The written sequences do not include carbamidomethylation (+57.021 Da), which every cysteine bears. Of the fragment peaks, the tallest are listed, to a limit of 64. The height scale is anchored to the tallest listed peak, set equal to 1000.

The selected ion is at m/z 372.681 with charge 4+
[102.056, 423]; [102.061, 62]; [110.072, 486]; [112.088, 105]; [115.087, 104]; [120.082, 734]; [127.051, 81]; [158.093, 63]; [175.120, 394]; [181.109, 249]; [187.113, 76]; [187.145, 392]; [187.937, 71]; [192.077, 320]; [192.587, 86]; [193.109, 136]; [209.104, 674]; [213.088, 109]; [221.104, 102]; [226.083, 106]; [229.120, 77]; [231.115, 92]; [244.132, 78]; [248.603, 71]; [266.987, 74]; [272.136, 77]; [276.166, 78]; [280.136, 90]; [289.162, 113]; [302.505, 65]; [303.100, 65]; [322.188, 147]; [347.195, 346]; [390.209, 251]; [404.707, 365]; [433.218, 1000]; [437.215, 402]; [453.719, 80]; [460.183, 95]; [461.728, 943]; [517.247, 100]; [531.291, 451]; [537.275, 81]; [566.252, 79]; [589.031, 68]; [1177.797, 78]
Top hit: AHLDEGGDRFTNR 0.99
Formula: C61H94N22O22; Backbone bonds with an ion: 11 of 12; Residues whose order the peaks leave open: A1-H2
Labelled peaks: immonium E = 102.056; immonium H = 110.072; immonium R-NH3 = 112.088; immonium F = 120.082; y1-NH3 = 158.093; y1 = 175.120; a2 = 181.109; b2 = 209.104; LD internal = 229.120; y2-NH3 = 272.136; y2 = 289.162; b3 = 322.188; y5++ = 347.195; y3 = 390.209; y6++ = 404.707; y7++ = 433.218; b4 = 437.215; y8++ = 461.728; y9-H2O++ = 517.247; y4 = 537.275; b5 = 566.252

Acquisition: Sample: Homo sapiens. Sample details: material: cultured cells; method: SILAC triplex (light, medium, heavy), Q Exactive HCD DDA; mixed cell types: embryonic stem cells, embryonic stem cell-derived MSC, bone marrow-derived MSC; extract: cytosolic protein fraction; fraction: 4. Digestion was done with trypsin. Fragment ions were generated by HCD.